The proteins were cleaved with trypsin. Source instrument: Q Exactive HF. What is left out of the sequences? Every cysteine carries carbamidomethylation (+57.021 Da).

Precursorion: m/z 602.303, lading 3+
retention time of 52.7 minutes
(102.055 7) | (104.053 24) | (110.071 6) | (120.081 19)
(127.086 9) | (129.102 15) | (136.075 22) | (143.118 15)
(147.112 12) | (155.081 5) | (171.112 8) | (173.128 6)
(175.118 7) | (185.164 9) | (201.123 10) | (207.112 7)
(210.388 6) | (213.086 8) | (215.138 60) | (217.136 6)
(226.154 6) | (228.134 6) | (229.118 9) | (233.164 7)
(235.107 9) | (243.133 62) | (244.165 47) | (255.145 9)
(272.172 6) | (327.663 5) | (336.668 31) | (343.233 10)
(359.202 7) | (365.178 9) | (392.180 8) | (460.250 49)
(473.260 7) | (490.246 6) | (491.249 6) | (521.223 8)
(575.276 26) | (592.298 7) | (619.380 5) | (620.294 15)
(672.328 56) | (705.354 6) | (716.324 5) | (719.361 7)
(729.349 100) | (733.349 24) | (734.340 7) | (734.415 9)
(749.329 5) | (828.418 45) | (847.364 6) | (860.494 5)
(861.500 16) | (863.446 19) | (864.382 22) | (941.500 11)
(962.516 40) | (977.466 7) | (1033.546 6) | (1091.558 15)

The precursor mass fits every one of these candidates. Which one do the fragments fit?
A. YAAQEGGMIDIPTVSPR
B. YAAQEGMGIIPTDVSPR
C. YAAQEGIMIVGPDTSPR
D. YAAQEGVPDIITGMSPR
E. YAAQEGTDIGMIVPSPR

Answer: C
Matched b and y ions: 4 for A, 4 for B, 15 for C, 5 for D and 4 for E.

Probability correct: 0.99
Identified fragments: imm E (102.06); imm M (104.05); internal GP-CO (127.09); imm Y (136.08); internal GI-CO (143.12); internal GP (155.08); internal GI (171.11); y1 (175.12); a2 (207.11); internal PD (213.09); b2 (235.11); y2-NH3 (255.15); y2 (272.17); y6-H2O++ (327.66); y6++ (336.67); y3 (359.20); y7++ (365.18); y4 (460.25); y5 (575.28); y6 (672.33); a7 (705.35); b7-NH3 (716.32); y7 (729.35); b7 (733.35); y8 (828.42); b8-NH3 (847.36); b8 (864.38); y9 (941.50); b9 (977.47)